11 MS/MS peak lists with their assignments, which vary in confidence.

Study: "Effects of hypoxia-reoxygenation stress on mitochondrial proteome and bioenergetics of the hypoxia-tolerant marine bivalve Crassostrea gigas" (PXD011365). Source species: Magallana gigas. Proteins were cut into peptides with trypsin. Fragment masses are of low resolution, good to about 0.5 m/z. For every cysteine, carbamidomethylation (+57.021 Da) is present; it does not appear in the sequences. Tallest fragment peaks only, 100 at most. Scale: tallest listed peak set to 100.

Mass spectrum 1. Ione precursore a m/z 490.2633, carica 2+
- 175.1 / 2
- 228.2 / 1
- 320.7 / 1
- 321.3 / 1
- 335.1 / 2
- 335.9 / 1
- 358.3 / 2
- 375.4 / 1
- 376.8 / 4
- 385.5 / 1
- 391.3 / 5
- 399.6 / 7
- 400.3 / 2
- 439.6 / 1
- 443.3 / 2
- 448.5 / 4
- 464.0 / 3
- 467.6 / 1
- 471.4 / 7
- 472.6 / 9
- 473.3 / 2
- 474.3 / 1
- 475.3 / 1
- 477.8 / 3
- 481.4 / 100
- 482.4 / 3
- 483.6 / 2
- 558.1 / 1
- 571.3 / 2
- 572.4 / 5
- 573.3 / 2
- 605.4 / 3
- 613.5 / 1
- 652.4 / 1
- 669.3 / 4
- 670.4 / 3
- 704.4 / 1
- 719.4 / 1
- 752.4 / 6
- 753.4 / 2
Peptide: FKDITNNK
Match confidence: very weak
Also possible: QVFLTTDR, very weak
Peak assignments, taking the likeliest candidate: b3 391.3, b5 605.4, y3-NH3 358.3, y5-H2O 571.3, y5-NH3 572.4, prec-H2O++ 481.4, y5-NH3 iso1 573.3

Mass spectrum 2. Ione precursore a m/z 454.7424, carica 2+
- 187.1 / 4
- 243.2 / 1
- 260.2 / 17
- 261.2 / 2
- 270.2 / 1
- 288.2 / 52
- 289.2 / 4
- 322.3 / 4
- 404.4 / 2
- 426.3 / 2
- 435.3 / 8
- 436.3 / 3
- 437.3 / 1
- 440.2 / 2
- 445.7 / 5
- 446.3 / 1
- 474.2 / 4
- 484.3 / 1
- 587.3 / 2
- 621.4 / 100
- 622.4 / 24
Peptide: no reliable match

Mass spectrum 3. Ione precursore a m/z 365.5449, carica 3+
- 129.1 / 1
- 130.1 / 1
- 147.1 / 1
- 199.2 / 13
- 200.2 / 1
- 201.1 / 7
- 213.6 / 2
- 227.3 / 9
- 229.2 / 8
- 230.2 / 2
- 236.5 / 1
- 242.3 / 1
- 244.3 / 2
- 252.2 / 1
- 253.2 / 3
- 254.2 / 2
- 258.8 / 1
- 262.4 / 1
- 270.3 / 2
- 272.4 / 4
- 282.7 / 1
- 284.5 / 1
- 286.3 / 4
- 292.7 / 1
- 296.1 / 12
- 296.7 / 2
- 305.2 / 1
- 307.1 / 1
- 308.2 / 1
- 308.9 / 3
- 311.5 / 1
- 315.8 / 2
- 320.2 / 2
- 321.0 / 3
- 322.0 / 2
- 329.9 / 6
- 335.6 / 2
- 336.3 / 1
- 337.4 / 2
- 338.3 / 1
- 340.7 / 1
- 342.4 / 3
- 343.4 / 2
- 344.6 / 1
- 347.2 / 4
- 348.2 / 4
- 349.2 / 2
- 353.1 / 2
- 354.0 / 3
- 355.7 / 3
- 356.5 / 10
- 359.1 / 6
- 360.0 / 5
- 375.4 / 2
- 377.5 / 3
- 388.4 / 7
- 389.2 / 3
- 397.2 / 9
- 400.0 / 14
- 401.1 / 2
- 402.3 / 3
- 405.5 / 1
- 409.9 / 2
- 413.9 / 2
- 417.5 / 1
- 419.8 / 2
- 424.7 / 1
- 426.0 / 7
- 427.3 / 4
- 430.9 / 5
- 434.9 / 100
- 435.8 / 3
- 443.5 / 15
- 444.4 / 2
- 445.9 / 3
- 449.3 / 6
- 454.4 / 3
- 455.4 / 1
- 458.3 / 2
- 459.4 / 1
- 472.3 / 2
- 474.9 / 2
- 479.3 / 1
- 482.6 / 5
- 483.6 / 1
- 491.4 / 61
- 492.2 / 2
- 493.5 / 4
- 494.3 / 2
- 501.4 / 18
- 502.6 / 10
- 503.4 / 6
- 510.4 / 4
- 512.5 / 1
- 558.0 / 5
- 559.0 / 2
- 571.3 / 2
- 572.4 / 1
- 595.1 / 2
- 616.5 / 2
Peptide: no reliable match

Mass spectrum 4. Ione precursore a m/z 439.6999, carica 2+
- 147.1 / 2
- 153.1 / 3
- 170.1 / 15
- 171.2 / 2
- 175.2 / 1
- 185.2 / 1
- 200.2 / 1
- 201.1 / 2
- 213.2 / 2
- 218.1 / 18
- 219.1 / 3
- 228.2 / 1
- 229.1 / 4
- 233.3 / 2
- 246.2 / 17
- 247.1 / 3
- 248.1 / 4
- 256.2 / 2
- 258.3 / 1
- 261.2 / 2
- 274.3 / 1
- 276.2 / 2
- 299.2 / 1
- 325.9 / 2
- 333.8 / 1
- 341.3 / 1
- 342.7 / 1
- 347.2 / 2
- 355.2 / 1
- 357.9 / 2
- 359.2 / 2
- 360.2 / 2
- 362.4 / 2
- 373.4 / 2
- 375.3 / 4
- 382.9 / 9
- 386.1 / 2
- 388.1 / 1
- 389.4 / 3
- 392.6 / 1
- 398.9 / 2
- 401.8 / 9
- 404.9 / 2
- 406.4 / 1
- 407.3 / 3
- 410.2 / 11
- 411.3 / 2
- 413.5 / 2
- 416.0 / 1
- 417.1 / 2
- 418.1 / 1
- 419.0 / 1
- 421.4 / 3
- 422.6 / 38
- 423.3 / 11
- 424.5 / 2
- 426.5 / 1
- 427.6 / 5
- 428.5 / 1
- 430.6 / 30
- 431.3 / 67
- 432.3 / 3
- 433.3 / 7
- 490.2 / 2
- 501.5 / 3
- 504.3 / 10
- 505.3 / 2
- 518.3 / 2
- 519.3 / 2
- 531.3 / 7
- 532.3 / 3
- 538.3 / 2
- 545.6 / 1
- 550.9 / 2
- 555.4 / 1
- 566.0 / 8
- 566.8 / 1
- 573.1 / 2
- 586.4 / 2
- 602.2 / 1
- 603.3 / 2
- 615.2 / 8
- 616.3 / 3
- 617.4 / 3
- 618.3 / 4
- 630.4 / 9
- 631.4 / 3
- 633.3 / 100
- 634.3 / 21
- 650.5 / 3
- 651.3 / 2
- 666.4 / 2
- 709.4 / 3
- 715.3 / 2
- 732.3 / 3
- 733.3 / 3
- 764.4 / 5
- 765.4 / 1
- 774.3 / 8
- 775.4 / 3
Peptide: NMEDLEK
Match confidence: strong
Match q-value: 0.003; Order not fixed by the main ion series: none
Peak assignments: y1 147.1, y2 276.2, y3 389.4, y4 504.3, y5 633.3, y6 764.4, y6++ 382.9, b2 246.2, b3 375.3, b6 732.3, b2-NH3 229.1, b6-NH3 715.3, a2 218.1, a3 347.2, prec-H2O++ 430.6, y4 iso1 505.3, y5 iso1 634.3, y6 iso1 765.4

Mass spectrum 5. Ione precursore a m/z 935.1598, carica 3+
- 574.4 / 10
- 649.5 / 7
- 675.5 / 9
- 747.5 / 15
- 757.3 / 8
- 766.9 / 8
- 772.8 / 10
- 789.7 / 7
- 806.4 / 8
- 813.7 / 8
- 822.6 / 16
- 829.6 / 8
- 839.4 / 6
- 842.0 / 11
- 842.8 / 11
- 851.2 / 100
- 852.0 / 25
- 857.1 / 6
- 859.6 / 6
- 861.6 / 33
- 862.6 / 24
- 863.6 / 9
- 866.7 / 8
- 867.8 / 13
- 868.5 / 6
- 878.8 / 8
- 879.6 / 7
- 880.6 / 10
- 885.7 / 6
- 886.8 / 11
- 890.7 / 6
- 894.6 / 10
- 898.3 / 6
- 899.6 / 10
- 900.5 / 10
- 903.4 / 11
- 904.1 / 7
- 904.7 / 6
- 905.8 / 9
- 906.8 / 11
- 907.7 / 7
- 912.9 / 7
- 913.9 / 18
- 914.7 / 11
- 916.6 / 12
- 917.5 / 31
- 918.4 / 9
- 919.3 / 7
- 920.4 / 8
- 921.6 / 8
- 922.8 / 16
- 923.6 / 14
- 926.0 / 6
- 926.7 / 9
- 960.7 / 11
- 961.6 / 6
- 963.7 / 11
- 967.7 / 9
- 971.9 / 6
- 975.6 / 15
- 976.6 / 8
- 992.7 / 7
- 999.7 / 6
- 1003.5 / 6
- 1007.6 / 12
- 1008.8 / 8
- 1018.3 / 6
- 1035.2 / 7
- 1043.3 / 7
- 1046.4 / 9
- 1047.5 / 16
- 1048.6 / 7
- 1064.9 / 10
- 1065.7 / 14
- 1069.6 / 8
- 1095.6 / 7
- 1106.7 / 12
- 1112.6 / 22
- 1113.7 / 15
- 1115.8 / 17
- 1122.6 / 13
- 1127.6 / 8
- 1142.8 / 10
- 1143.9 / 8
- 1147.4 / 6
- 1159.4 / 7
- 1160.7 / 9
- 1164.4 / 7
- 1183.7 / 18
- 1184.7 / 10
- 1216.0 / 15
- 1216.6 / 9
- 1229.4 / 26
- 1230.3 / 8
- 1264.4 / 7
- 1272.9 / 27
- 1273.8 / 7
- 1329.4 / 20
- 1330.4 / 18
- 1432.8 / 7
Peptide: ITISSSFHLEENADVLSVWTGGISLK
Match confidence: strong
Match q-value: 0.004; Organism: Magallana gigas; Order not fixed by the main ion series: I1-V15, L16-S17, G21-I23
Peak assignments: y6 574.4, y7 675.5, y8 861.6, y9 960.7, y11 1160.7, b15++ 822.6, b17++ 922.8, b23++ 1229.4, b24++ 1272.9, b25++ 1329.4, b20++ or b10 1115.8, y11-H2O or y21-H2O++ 1142.8, y9 iso1 961.6

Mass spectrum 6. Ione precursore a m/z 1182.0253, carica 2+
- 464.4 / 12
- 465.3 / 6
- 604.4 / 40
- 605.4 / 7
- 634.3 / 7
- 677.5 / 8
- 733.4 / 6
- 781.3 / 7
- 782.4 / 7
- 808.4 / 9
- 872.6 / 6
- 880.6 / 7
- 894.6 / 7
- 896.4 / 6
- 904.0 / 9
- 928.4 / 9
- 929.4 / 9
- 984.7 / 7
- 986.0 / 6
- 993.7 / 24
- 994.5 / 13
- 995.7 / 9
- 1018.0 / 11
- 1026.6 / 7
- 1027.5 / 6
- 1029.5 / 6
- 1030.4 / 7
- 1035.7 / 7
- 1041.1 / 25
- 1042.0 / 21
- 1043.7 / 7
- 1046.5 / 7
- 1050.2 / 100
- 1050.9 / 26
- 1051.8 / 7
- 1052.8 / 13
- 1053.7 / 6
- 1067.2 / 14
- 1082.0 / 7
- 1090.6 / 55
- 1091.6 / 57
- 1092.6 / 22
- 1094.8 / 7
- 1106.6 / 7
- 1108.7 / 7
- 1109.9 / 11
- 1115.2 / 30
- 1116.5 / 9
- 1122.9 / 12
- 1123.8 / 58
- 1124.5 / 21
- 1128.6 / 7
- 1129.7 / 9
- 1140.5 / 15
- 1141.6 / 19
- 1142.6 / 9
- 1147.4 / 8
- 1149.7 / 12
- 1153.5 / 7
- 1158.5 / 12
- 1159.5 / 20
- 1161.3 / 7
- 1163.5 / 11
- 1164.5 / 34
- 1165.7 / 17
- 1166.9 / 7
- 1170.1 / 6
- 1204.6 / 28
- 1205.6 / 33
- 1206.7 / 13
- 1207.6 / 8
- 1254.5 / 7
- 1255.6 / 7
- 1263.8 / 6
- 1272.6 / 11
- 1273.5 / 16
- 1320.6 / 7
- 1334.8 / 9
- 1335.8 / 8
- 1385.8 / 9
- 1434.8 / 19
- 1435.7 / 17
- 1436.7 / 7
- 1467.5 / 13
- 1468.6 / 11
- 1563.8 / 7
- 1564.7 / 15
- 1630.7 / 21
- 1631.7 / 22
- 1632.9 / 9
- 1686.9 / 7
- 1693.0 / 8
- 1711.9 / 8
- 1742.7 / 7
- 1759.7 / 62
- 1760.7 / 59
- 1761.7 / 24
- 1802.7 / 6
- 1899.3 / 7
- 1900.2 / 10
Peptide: ITHLFM[+15.9949]DGDCNFYEPEIFV
Match confidence: strong
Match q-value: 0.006; Order not fixed by the main ion series: I1-D9, C10-N11, P15-E16
Peak assignments: y5 604.4, y6 733.4, y7 896.4, y8 1043.7, b9 1046.5, b11 1320.6, b12 1467.5, b13 1630.7, b14 1759.7, b16++ 993.7, b17++ 1050.2, b18++ 1123.8, y9-NH3 1140.5, b14-NH3 1742.7, y5 iso1 605.4, b12 iso1 1468.6, b13 iso1 1631.7, b14 iso1 1760.7

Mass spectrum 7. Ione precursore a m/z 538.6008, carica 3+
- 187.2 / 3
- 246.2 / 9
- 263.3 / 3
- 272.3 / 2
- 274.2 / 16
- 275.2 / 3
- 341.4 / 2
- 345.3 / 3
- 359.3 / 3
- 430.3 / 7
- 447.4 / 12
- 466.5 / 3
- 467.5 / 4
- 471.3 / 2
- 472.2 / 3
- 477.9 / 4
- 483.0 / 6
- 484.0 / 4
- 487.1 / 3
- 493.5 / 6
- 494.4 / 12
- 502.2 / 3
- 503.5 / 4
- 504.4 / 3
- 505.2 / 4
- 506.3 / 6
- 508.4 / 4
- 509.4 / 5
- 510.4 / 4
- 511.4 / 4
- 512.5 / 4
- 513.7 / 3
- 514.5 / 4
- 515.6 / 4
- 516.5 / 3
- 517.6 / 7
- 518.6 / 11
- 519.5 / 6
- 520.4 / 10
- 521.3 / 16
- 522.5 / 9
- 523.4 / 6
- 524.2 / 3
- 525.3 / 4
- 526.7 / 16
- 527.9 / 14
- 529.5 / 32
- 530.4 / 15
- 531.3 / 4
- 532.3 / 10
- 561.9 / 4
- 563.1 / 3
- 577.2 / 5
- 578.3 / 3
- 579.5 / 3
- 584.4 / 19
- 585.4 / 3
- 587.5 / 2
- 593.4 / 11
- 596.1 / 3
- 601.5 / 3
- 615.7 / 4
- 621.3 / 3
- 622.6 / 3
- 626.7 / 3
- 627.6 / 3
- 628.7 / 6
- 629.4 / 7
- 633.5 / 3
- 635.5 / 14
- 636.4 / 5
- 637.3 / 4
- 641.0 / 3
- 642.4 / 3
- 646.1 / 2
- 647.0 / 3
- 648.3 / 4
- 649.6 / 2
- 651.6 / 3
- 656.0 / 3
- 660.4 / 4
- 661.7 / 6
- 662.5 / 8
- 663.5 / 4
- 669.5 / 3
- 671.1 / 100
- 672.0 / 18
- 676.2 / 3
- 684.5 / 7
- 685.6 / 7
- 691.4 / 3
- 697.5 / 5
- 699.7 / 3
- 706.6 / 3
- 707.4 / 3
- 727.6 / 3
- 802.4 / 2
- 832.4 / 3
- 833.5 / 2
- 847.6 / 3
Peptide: SWAFHPEVQSNGVR
Match confidence: weak
Peak assignments: y5 532.3, y6 660.4, y11++ 635.5, b3 345.3, b5 629.4, a2 246.2, y2 or b2 274.2, y12++ or b12++ 671.1

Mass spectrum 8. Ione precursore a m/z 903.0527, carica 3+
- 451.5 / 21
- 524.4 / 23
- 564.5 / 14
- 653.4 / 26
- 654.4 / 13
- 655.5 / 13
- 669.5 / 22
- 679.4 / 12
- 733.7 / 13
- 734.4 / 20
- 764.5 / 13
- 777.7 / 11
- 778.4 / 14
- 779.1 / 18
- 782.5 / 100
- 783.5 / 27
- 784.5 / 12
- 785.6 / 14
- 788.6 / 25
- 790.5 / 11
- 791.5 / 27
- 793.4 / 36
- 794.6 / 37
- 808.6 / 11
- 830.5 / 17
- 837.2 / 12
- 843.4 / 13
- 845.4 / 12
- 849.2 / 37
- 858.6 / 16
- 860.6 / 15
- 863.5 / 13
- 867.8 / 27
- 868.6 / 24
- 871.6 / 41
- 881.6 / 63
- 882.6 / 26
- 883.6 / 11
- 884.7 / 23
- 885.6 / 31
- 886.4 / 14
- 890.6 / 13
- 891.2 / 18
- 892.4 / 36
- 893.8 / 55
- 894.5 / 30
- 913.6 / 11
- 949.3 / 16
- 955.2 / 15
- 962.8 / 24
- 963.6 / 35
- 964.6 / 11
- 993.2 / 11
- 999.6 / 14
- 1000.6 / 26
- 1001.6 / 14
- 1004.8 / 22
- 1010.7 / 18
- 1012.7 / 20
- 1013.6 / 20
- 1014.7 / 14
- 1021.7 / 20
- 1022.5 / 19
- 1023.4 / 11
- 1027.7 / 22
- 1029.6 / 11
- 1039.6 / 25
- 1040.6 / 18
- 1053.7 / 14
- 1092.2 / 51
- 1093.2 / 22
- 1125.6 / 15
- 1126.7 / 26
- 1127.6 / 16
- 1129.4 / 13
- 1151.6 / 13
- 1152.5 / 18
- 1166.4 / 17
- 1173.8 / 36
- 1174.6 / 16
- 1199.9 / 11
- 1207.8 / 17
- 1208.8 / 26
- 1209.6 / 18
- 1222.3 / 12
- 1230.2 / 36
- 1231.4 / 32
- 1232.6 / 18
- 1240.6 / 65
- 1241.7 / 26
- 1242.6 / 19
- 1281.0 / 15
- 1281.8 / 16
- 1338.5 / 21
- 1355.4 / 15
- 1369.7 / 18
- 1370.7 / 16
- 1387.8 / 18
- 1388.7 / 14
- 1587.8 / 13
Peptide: no confident match

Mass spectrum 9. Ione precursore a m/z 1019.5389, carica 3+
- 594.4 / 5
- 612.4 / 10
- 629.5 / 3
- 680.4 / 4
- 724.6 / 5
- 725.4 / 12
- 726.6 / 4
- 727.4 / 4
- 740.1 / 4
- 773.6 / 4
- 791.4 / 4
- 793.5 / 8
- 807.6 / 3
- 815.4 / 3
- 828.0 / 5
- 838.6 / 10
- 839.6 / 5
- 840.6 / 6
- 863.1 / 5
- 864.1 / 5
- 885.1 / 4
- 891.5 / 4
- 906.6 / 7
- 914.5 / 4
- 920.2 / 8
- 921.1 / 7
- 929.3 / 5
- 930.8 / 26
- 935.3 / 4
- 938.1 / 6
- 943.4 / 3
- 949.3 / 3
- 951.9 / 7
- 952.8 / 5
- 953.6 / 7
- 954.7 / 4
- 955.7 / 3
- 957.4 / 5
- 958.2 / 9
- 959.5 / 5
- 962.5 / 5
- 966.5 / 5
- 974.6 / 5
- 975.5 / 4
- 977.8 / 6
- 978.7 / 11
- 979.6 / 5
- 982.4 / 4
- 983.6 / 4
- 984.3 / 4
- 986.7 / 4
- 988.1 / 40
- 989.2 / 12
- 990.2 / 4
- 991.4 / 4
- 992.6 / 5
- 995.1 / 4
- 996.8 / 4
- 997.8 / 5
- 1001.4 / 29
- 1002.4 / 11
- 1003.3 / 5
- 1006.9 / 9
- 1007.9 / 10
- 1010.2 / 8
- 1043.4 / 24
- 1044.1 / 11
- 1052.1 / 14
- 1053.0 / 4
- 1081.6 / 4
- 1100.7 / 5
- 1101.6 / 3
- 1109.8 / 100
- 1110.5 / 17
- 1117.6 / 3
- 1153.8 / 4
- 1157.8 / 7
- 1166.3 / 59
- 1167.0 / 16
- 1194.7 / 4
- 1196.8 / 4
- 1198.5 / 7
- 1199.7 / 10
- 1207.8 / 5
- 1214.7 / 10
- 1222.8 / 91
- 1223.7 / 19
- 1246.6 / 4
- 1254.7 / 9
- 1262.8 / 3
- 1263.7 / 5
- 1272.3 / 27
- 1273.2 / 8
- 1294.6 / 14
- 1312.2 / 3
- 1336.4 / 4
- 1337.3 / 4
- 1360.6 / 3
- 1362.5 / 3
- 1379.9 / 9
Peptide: no peptide assigned

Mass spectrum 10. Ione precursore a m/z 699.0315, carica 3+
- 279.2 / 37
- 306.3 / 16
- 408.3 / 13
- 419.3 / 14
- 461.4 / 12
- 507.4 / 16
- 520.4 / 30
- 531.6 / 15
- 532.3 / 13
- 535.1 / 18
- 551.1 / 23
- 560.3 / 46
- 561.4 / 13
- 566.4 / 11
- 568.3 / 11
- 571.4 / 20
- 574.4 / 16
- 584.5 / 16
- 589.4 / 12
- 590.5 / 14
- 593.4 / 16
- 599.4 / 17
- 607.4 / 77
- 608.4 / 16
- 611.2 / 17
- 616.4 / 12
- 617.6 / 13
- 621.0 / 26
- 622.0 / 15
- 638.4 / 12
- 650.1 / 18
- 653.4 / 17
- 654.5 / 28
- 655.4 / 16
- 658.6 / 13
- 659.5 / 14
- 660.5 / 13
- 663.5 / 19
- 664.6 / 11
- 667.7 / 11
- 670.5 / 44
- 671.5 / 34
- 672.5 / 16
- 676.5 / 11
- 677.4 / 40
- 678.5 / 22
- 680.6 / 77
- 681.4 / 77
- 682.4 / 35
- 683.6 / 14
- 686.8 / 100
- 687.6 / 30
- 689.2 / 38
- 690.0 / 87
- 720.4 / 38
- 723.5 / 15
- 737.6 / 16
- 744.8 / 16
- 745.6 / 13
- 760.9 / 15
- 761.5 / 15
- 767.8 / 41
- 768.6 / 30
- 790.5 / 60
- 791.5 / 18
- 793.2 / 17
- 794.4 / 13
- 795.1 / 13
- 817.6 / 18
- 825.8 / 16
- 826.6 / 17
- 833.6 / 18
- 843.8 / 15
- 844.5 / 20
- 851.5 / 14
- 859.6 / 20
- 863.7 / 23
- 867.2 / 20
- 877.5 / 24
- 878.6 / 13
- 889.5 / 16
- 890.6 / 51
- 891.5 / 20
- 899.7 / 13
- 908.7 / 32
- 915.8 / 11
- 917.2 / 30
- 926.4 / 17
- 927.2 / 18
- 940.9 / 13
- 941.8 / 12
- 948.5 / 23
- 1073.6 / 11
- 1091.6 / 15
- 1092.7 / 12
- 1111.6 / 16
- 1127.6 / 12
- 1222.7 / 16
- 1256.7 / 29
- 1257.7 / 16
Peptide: no peptide assigned

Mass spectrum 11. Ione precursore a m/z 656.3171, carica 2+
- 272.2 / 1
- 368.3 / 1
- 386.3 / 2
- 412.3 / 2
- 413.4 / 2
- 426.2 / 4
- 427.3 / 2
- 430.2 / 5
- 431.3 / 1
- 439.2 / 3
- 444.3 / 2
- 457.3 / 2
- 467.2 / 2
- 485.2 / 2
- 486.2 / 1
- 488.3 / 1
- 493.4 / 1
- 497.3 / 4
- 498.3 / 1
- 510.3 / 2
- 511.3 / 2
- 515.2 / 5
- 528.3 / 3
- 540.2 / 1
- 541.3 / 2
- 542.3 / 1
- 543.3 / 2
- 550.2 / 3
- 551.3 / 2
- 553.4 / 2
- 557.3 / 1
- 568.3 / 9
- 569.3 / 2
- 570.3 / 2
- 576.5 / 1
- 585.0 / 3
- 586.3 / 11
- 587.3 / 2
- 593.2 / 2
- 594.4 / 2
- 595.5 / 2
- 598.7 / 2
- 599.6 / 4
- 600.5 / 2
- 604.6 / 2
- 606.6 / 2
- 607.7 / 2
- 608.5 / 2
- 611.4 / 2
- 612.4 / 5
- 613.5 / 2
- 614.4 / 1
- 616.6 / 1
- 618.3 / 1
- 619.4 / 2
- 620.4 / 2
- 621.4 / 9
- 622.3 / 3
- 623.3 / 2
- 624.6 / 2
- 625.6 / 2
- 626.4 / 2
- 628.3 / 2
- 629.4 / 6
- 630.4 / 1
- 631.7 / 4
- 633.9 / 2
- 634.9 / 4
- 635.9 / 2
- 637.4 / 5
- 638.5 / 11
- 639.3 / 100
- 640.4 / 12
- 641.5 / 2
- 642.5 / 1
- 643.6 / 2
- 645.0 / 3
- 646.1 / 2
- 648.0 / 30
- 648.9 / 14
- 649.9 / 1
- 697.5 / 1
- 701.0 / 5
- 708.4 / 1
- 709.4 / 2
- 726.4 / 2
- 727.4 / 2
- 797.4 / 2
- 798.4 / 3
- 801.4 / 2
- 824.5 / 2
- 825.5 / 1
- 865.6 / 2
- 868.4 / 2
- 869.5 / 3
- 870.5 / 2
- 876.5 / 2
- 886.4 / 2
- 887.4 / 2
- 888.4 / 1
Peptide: no peptide assigned